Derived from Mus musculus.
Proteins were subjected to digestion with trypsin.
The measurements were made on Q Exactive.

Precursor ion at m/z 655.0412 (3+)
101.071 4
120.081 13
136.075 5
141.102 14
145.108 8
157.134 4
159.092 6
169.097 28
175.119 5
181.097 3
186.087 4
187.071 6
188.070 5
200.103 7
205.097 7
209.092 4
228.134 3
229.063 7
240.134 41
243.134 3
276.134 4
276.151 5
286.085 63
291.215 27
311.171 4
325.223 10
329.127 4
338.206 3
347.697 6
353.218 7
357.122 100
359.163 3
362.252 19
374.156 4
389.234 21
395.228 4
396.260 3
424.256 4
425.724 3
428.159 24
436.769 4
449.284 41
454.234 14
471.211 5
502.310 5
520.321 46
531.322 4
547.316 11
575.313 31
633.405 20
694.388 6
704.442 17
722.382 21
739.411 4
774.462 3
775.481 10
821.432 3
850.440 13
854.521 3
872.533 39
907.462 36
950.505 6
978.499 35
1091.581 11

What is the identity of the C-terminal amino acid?
Lysine, written K.

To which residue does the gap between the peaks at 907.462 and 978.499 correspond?
Between the peaks lies a gap of 71.037, matching alanine (A), for which the residue mass is 71.037.

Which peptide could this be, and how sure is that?
1. [+144.1021]-MLWFQGAIPAAIASAK[+144.1021] (secure)

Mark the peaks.
101.071: Q immonium, 120.081: F immonium, 141.102: internal PA-CO, 145.108: cleaved tag, 159.092: W immonium, 169.097: internal PA, 186.087: internal QG, 240.134: internal PAA, 276.134: internal FQ, 276.151: b1+, 291.215: y1+, 353.218: internal AIPA, 362.252: y2+, 389.234: b2+, 424.256: internal PAAIA, 436.769: y8++, 449.284: y3+, 502.310: y4-H2O+, 520.321: y4+, 547.316: a3+, 575.313: b3+, 633.405: y5+, 694.388: a4+, 704.442: y6+, 722.382: b4+, 775.481: y7+, 850.440: b5+, 854.521: y8-H2O+, 872.533: y8+, 907.462: b6+, 950.505: a7+, 978.499: b7+, 1091.581: b8+